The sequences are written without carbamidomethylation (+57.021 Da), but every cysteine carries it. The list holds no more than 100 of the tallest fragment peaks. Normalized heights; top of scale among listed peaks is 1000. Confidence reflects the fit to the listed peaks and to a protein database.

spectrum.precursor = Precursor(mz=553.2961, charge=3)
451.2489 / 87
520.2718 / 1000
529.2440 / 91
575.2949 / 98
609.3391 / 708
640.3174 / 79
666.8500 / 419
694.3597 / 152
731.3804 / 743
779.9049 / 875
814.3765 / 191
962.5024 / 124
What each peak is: 962.5024 [y9], 609.3391 [y11++], 666.8500 [y12++], 731.3804 [y13++], 779.9049 [y14++], 520.2718 [y14+++]
Sequences that fit:
#1 VPEDVRPSAGQALYR: 90%
PTMs: none; Theoretical neutral mass: 1656.8584 Da; Error: +4.9 ppm; Intensity explained: 85%; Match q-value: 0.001; Order not shown by the fragments: V5-R6, P7-R15

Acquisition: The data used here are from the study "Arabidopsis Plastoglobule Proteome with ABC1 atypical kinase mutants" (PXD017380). Origin (species): Arabidopsis thaliana. The peptides result from digestion with trypsin. MS instrument: Q Exactive.